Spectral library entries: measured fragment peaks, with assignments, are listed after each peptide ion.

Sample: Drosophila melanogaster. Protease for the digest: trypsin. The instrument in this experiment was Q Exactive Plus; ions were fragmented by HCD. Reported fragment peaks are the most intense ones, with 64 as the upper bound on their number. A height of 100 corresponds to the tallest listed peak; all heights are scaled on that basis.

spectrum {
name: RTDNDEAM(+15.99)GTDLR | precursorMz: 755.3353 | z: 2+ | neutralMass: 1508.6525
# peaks
112.087 <2>[imm(R-NH3)] 129.103 <2> 137.117 <5> 147.113 <2>
155.118 <1> 155.127 <2> 157.109 <2>[y1-H2O] 167.056 <2>
175.119 <6>[y1] 200.139 <6> 225.042 <2> 239.095 <4>
250.119 <3> 288.203 <46>[y2] 373.184 <6>[b3] 526.278 <2>
539.267 <2> 586.426 <1> 587.882 <1> 602.254 <5>[b5]
603.738 <3> 636.330 <4> 656.322 <2> 667.826 <2>
668.326 <10> 682.316 <2> 688.170 <3> 688.220 <3>
688.271 <3> 688.705 <2> 688.778 <3> 688.846 <2>
691.412 <1> 692.363 <2> 695.416 <2> 707.853 <2>
709.825 <2> 712.318 <2> 713.365 <2> 714.805 <11>
716.303 <2> 718.659 <1> 722.947 <2> 723.335 <100>[p-CH4SO 2+]
731.295 <2>[b6] 733.323 <2> 737.433 <3> 745.309 <5>
745.364 <4> 745.864 <5> 746.329 <10>[p-H2O 2+] 746.820 <12>[p-NH3 2+]
749.011 <2> 802.333 <2>[b7] 809.357 <2> 908.408 <3>[y8]
959.894 <2> 971.948 <1> 1017.411 <4> 1073.495 <2>
1137.484 <2>[y10] 1158.466 <11>[b11-CH4SO] 1205.437 <2>[b11-NH3] 1222.466 <19>[b11]
}
Certainty: secure

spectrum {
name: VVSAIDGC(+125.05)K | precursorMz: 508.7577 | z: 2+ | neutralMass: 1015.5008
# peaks
72.082 <86>[imm(V)] 74.061 <7> 84.045 <8> 84.082 <8>[imm(K-NH3)]
86.097 <77>[imm(L/I)] 87.056 <5> 88.040 <8>[imm(D)] 90.095 <6>
101.072 <12> 102.056 <6> 110.072 <10> 120.081 <41>
129.066 <7> 129.103 <17>[y1-H2O] 130.050 <7> 136.076 <12>
137.117 <14> 147.113 <7>[y1] 155.127 <6> 171.149 <100>[a2]
173.129 <7> 175.119 <11> 183.113 <6> 185.128 <18>[internal AI]
187.144 <24> 196.145 <5> 197.129 <7> 199.144 <38>[b2]
201.124 <9> 207.113 <8> 214.155 <6> 215.139 <8>
224.140 <17> 225.124 <10> 242.150 <38> 249.124 <7>
252.134 <11> 262.119 <5> 270.145 <11> 277.119 <5>
327.166 <5> 361.183 <10> 432.192 <13>[y3] 455.678 <5>
460.252 <11> 463.218 <15> 499.768 <23> 517.219 <7>
536.309 <12> 547.218 <9>[y4] 562.287 <17> 630.303 <7>
635.875 <6> 657.375 <6> 660.303 <8>[y5] 690.345 <8>
730.394 <5> 731.340 <8>[y6] 747.367 <58> 758.361 <10>
775.394 <9> 818.372 <73>[y7] 870.435 <7> 917.440 <7>[y8]
}
Certainty: secure

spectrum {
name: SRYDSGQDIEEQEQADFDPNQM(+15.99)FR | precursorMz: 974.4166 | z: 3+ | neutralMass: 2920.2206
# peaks
224.121 <9> 240.098 <12> 244.093 <11> 244.166 <9>
258.109 <15> 369.141 <15> 369.214 <13> 404.692 <21>[y6 2+]
469.277 <11> 585.215 <20> 608.276 <31> 627.356 <10>
632.340 <14> 668.253 <34> 686.263 <18> 744.377 <14>[y6-CH4SO]
767.321 <63> 785.326 <14> 793.432 <10> 794.344 <16>[b7]
808.378 <100>[y6] 810.369 <13> 862.427 <15> 868.867 <9>[b15 2+]
869.374 <14>[b15 2+ isotope] 875.401 <12> 875.908 <14> 884.395 <17>
909.366 <32>[b8] 910.466 <14> 923.403 <34>[y7] 926.391 <12>[b16 2+]
929.551 <16> 941.948 <9> 956.463 <12> 957.442 <15>
964.491 <9> 964.980 <10> 965.466 <12> 965.938 <38>
966.434 <98> 977.457 <32> 1022.454 <51>[b9] 1048.496 <66>
1063.988 <10> 1070.472 <25>[y8] 1121.504 <11>[y9-CH4SO] 1147.564 <86>
1151.495 <35>[b10] 1185.498 <40>[y9] 1192.536 <10>[y10-CH4SO] 1214.070 <9>
1246.634 <16> 1256.536 <31>[y10] 1257.541 <31>[y10 isotope] 1271.541 <13>
1280.541 <34>[b11] 1338.647 <22> 1347.684 <16> 1384.595 <15>[y11]
1408.603 <20>[b12] 1462.648 <25> 1537.643 <17>[b13] 2114.880 <9>
}
Certainty: secure

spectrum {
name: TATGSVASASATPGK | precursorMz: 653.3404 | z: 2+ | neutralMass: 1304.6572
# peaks
101.072 <21> 110.072 <15> 129.103 <17>[y1-H2O] 137.117 <24>
145.097 <45>[a2] 147.113 <17>[y1] 155.127 <15> 159.077 <11>[internal TG]
173.092 <55>[b2] 175.119 <14> 185.128 <14> 212.149 <9>
213.087 <10> 228.098 <11>[internal TGS-H2O] 246.109 <11>[internal TGS] 252.180 <31>
274.140 <18>[b3] 282.180 <14> 283.187 <21> 301.187 <92>[y3]
309.201 <25> 313.151 <16>[b4-H2O] 327.167 <10>[internal ATPG] 328.206 <9>
333.202 <9> 354.224 <21> 359.028 <15> 361.027 <10>
369.250 <9> 370.253 <11> 382.173 <12> 385.227 <11>
400.183 <13>[b5-H2O] 402.235 <20>[y4] 422.286 <13> 441.246 <17>
441.291 <12> 481.241 <20> 499.251 <16>[b6-H2O] 545.769 <9>
558.290 <18>[y13-H2O 2+] 560.308 <24>[y6] 584.780 <10> 590.341 <9>
608.350 <39> 609.333 <28> 619.663 <10> 619.995 <9>
622.305 <13> 631.343 <17>[y7] 634.367 <100> 635.317 <14>
636.307 <10> 643.282 <13> 643.830 <25> 644.333 <37>[p-H2O 2+]
718.374 <49>[y8] 789.411 <92>[y9] 840.432 <14> 888.480 <36>[y10]
975.513 <19>[y11] 1032.534 <31>[y12] 1050.532 <9> 1133.581 <22>[y13]
}
Certainty: secure

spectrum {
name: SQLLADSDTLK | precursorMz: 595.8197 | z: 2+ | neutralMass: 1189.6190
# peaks
84.045 <4>[imm(Q-NH3)] 84.081 <5>[imm(K-NH3)] 86.097 <15>[imm(L/I)] 90.095 <4>
97.239 <7> 101.072 <5>[imm(Q)] 105.066 <27> 110.072 <24>
119.082 <7> 129.103 <7>[y1-H2O] 130.086 <4>[y1-NH3] 136.076 <20>
137.117 <6> 147.113 <14>[y1] 155.127 <7> 175.119 <4>
181.061 <12> 188.103 <5>[a2] 199.072 <11>[b2-NH3] 199.181 <4>
200.140 <5> 215.139 <10>[internal TL] 216.098 <100>[b2] 225.098 <10>
230.114 <12> 254.195 <7> 265.118 <11> 285.124 <5>
293.113 <8> 302.150 <4> 312.155 <5>[b3-NH3] 314.154 <6>
329.182 <36>[b3] 342.149 <19> 357.250 <12> 358.173 <4>
361.245 <5>[y3] 413.221 <7> 441.216 <7> 487.286 <3>
490.227 <4> 550.278 <4> 563.304 <11>[y5] 586.317 <15>
605.254 <5> 670.332 <4> 678.331 <13>[y6] 684.332 <3>
718.338 <8> 720.346 <5> 749.368 <44>[y7] 775.372 <4>
831.423 <6> 833.395 <8> 848.402 <7> 862.452 <42>[y8]
889.415 <11> 898.462 <10> 947.470 <5> 959.476 <7>
963.552 <4> 965.545 <4> 975.536 <47>[y9] 1052.582 <7>
}
Certainty: secure